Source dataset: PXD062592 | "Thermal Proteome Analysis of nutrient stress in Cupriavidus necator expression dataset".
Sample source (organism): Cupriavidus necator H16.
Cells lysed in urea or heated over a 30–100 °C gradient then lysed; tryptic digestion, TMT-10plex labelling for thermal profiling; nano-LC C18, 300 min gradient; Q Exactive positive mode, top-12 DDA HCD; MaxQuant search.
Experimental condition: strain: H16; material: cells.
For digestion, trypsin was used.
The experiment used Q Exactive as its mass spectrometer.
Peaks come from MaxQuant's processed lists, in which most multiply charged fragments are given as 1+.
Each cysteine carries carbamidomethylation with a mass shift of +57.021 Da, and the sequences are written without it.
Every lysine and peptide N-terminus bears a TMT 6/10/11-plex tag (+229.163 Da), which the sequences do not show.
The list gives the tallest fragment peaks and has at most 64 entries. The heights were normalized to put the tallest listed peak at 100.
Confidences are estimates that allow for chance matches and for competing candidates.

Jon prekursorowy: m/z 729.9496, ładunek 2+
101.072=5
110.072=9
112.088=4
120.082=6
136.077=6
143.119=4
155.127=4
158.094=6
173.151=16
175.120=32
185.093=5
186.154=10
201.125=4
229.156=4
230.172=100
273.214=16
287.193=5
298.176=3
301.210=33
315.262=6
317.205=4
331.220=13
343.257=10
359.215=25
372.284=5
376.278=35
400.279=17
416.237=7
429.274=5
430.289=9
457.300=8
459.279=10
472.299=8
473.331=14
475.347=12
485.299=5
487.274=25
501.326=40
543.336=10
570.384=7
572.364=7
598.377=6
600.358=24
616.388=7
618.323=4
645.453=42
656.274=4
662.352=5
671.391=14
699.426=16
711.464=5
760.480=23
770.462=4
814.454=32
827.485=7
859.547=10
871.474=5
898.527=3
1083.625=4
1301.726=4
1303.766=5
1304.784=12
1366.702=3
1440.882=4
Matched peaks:
- 101.07: imm. Q
- 230.17: cleaved tag
- 331.22: a1
- 359.22: b1
- 376.28: y1
- 430.29: y2-NH3
- 459.28: a2
- 487.27: b2
- 572.36: a3
- 600.36: b3
- 699.43: b4
- 760.48: y5
- 859.55: y6
- 1083.63: b8
Ranked matches: {"EQIVEAIAK": "95%"}
PTMs: only the fixed ones | Molecular formula: C60[13C]8H117N13[15N]2O19 | Theoretical neutral mass: 1457.8859 Da | Intensity explained: 38% | Bonds covered: 5 of 8 | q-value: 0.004